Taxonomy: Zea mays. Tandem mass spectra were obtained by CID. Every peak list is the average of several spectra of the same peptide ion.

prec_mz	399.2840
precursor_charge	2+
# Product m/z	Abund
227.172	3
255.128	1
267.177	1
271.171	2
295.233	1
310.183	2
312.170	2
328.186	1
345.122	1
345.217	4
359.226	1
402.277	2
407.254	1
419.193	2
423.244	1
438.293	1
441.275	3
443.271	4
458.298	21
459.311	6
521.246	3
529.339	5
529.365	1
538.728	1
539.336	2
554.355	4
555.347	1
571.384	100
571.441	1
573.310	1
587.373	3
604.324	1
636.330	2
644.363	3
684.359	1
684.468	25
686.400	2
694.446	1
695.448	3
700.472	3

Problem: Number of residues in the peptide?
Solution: It has 7 residues.

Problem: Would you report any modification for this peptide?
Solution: Negative.

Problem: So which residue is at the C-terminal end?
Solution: Arginine [R].

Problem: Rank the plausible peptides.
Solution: IIILGLR
ID confidence: high, 98%
Other candidates: none in contention

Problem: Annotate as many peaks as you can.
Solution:
b2	227.172
y2-NH3	271.171
y3-NH3	328.186
y3	345.217
y4-NH3	441.275
y4	458.298
y5-NH3	554.355
y5	571.384
y6	684.468